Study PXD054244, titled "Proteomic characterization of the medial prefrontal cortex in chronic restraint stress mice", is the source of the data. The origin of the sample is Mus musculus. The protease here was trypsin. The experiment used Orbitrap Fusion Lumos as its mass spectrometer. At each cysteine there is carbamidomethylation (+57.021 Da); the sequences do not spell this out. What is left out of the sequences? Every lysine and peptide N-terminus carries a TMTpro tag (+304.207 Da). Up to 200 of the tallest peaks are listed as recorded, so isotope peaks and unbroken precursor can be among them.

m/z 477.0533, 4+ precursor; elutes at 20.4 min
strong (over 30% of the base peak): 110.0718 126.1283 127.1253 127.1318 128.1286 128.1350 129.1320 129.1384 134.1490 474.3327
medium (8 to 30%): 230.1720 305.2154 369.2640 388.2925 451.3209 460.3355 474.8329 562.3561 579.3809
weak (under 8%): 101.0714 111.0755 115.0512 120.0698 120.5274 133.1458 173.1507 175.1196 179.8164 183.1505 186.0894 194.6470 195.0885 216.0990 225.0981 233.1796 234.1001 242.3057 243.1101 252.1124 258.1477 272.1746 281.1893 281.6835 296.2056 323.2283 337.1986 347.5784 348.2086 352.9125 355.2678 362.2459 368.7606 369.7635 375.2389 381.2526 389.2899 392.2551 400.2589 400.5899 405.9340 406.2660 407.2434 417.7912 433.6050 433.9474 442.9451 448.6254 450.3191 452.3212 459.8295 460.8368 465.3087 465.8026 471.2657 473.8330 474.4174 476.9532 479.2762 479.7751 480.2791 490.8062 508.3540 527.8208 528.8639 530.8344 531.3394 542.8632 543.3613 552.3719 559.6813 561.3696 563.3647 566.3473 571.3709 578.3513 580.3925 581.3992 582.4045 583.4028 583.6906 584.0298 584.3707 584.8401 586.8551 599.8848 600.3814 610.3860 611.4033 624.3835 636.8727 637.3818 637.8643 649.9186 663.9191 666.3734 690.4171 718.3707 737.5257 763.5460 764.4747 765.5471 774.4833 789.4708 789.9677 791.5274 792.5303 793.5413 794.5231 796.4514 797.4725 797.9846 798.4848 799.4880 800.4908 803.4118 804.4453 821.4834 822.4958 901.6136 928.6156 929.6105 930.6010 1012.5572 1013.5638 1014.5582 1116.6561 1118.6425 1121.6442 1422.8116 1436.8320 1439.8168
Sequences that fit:
1) KPLHGGQQK (confidence 99%)
Mods: only the fixed ones; Calculated mass: 1904.1778 Da; Mass error: +3.3 ppm; Bond coverage: 8 of 8; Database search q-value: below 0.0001; Residues the ladder does not order: none
Labelled peaks:
* 101.0714 = Q immonium
* 110.0718 = H immonium
* 111.0755 = H immonium M+1
* 115.0512 = GG internal
* 126.1283 = reporter ion
* 127.1253 = reporter ion
* 127.1318 = reporter ion
* 128.1286 = reporter ion
* 128.1350 = reporter ion
* 129.1320 = reporter ion
* 129.1384 = reporter ion
* 133.1458 = reporter ion
* 134.1490 = reporter ion
* 186.0894 = GQ internal
* 195.0885 = HG internal
* 243.1101 = GGQ internal
* 252.1124 = HGG internal
* 281.6835 = y2-NH3++
* 305.2154 = whole tag
* 362.2459 = b4+++
* 369.2640 = b1++
* 369.7635 = b1++ M+1
* 381.2526 = b5+++
* 400.2589 = b6+++
* 400.5899 = b6+++ M+1
* 417.7912 = b2++
* 442.9451 = b7+++
* 451.3209 = y1
* 452.3212 = y1 M+1
* 471.2657 = y6-NH3++
* 474.3327 = b3++
* 474.8329 = b3++ M+1
* 479.7751 = y6++
* 480.2791 = y6++ M+1
* 542.8632 = b4++
* 543.3613 = b4++ M+1
* 561.3696 = y2-H2O
* 562.3561 = y2-NH3
* 563.3647 = y2-NH3 M+1
* 571.3709 = b5++
* 579.3809 = y2
* 584.8401 = y8++
* 599.8848 = b6++
* 600.3814 = b6++ M+1
* 663.9191 = b7++
* 690.4171 = y3-NH3
* 737.5257 = b1
* 821.4834 = y5